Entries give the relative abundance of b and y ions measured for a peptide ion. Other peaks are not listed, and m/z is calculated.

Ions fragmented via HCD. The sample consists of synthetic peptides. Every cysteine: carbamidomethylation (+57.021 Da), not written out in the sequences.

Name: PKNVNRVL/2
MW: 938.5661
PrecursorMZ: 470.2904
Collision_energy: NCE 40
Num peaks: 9
132.10 10 y1
226.15 14 b2
340.20 5 b3
355.21 6 b6++
421.76 4 y7++
501.31 17 y4
600.38 24 y5
714.43 100 y6
842.52 34 y7

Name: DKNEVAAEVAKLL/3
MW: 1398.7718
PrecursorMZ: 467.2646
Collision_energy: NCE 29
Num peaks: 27
132.10 43 y1
187.14 1 y3++
244.13 5 b2
245.19 22 y2
272.20 17 y5++
293.65 12 b5++
329.16 16 b6++
336.72 3 y6++
358.17 4 b3
364.68 8 b7++
372.24 8 y7++
373.28 45 y3
407.76 3 y8++
429.20 6 b8++
444.32 100 y4
487.21 69 b4
543.39 83 y5
586.28 61 b5
634.85 5 b12++
657.32 67 b6
672.43 52 y6
728.36 39 b7
743.47 31 y7
814.50 11 y8
857.40 31 b8
956.47 2 b9
1027.51 3 b10

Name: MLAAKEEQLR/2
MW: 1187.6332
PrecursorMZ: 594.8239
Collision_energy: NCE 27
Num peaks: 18
175.12 19 y1
245.13 53 b2
288.20 3 y2
316.17 43 b3
387.21 16 b4
401.72 14 y6++
416.26 8 y3
437.24 20 y7++
472.76 100 y8++
529.30 44 y9++
545.30 22 y4
644.34 9 b6
674.35 56 y5
773.39 5 b7
802.44 52 y6
873.48 49 y7
944.52 83 y8
1057.60 8 y9

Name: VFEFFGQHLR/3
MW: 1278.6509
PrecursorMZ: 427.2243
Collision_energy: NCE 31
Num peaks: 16
175.12 19 y1
213.13 1 y3++
247.14 20 b2
288.20 17 y2
305.67 16 y5++
376.19 4 b3
379.21 44 y6++
425.26 33 y3
452.74 41 y7++
517.26 11 y8++
553.32 16 y4
590.80 9 y9++
610.34 100 y5
757.41 79 y6
904.48 43 y7
1033.52 5 y8

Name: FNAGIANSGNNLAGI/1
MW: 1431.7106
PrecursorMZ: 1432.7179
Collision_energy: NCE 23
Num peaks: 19
487.29 2 y5
503.26 4 b5
574.30 4 b6
601.33 3 y6
658.35 9 y7
688.34 10 b7
745.38 41 y8
775.37 22 b8
832.39 7 b9
859.43 59 y9
930.46 60 y10
946.44 22 b10
1060.48 35 b11
1100.57 31 y12
1171.61 38 y13
1173.56 100 b12
1244.60 96 b13
1285.65 4 y14
1301.62 27 b14

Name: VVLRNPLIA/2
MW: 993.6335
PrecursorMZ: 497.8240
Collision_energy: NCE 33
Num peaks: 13
199.14 15 b2
203.14 17 y2
291.69 10 b5++
340.22 19 b6++
396.76 3 b7++
468.33 5 b4
582.37 100 b5
679.42 4 b6
683.42 2 y6
792.51 96 b7
796.50 22 y7
895.57 3 y8
905.59 4 b8

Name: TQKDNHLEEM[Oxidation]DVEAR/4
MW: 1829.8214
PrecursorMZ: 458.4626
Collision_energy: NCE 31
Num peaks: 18
175.12 22 y1
230.11 18 b2
246.16 34 y2
362.67 1 b6++
365.84 4 b9+++
375.20 100 y3
414.85 6 b10+++
419.21 2 b7++
473.24 2 b4
474.27 12 y4
483.74 11 b8++
548.26 34 b9++
589.29 12 y5
621.77 10 b10++
622.78 2 y10++
679.29 24 b11++
724.34 4 b6
837.42 4 b7

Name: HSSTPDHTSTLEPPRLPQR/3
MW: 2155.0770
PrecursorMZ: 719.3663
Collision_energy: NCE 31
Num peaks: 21
175.12 19 y1
207.09 8 b4++
225.10 64 b2
312.13 6 b3
400.23 5 y3
413.18 11 b4
432.26 71 y7++
513.31 4 y4
625.26 13 b6
697.89 16 y12++
766.42 96 y13++
823.93 7 y14++
863.52 27 y7
872.46 100 y15++
922.98 27 y16++
927.46 3 b17++
966.50 93 y17++
991.49 4 b18++
1010.02 83 y18++
1164.53 3 b11
1293.57 10 b12

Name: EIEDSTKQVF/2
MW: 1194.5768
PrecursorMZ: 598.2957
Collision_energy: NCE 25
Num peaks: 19
166.09 100 y1
243.13 32 b2
265.15 23 y2
372.18 5 b3
466.22 16 b8++
477.23 4 y8++
487.20 4 b4
515.76 14 b9++
521.31 8 y4
533.77 2 y9++
574.24 3 b5
622.36 10 y5
675.28 4 b6
709.39 18 y6
803.38 17 b7
824.41 33 y7
931.44 50 b8
953.46 65 y8
1030.51 41 b9

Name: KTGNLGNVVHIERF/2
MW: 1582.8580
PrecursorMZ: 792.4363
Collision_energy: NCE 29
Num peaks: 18
322.19 19 y2
451.23 25 y3
514.30 13 b5
564.31 35 y4
677.86 46 y12++
701.37 78 y5
709.90 51 b13++
728.39 64 y13++
784.43 100 b8
800.44 43 y6
883.50 18 b9
899.51 21 y7
1013.55 19 y8
1020.56 16 b10
1070.57 92 y9
1183.66 30 y10
1354.72 20 y12
1455.77 15 y13

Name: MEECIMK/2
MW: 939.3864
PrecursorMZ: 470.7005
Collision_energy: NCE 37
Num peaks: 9
147.11 64 y1
261.09 36 b2
278.15 100 y2
390.13 11 b3
391.24 34 y3
550.16 5 b4
551.27 40 y4
680.31 45 y5
809.35 57 y6